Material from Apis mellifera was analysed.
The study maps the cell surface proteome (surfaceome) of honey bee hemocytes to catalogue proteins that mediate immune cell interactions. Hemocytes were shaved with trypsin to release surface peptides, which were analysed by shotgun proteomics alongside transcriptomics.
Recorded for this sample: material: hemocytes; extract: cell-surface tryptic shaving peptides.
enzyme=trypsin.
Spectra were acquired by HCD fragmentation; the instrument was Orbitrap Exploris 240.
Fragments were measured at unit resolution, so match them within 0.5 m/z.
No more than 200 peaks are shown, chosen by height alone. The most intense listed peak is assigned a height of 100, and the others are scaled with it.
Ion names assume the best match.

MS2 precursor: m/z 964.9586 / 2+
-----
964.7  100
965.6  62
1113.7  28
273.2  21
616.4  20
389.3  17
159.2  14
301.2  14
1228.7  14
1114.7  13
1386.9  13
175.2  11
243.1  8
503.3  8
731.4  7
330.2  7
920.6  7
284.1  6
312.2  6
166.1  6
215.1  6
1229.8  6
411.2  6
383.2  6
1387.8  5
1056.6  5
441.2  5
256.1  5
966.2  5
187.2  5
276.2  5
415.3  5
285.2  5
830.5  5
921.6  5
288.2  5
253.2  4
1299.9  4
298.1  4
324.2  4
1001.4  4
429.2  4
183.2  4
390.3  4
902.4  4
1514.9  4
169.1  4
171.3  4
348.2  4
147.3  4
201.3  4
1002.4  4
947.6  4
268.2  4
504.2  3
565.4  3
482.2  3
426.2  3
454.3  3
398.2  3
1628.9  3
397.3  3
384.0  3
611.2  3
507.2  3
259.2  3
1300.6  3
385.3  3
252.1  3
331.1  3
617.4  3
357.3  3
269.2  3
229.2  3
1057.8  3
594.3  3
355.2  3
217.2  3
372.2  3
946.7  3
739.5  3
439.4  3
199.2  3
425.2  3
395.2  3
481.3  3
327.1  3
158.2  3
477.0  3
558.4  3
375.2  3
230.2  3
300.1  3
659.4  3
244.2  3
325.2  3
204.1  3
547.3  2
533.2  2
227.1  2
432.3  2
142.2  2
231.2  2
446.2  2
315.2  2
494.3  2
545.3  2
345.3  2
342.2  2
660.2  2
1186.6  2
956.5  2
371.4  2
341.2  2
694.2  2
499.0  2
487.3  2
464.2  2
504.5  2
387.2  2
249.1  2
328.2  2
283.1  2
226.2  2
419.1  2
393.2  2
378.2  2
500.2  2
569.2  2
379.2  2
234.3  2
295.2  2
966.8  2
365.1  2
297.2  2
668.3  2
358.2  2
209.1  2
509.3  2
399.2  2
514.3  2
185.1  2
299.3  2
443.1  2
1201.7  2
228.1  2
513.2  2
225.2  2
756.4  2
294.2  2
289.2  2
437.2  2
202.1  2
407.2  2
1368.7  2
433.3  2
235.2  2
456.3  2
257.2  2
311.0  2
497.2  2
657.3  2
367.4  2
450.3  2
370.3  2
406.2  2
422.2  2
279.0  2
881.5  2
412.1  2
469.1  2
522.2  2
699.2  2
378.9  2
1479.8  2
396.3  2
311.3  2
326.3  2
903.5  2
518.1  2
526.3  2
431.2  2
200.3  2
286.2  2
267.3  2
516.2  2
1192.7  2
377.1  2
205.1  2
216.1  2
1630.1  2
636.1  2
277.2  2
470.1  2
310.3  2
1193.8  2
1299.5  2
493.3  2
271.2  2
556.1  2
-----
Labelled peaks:
- 175.2: y1 +R
- 276.2: y2 +T
- 375.2: y3 +V
- 446.2: y4 +A
- 503.3: y5 +G
- 616.4: y6 +L
- 731.4: y7 +D
- 830.5: y8 +V
- 1056.6: y10 +PE
- 1113.7: y11 +G
- 1228.7: y12 +D
- 1386.9: y14 +SA
- 1514.9: y15 +Q
- 1628.9: y16 +N
- 301.2: b2 +NW
- 415.3: b3 +N
- 158.2: y1-NH3
- 259.2: y2-NH3
- 357.3: y3-H2O
- 1368.7: y14-H2O
- 283.1: b2-H2O
- 284.1: b2-NH3
- 397.3: b3-H2O
- 398.2: b3-NH3
- 526.3: b4-NH3
- 273.2: a2
- 387.2: a3
- 159.2: imm W
- 504.2: y5 iso1
- 617.4: y6 iso1
- 1057.8: y10 iso1
- 1114.7: y11 iso1
- 1229.8: y12 iso1
- 1387.8: y14 iso1
- 1630.1: y16 iso1
Plausible peptides:
#1 NWNQSADGPEVDLGAVTR: very strong, 99%
Modified residues: none
Chemical formula: C81H125N25O30
Monoisotopic mass: 1927.9024 Da
Intensity explained: 28%
Backbone bonds with an ion: 14 of 17
Measured neutral mass: 1927.903 Da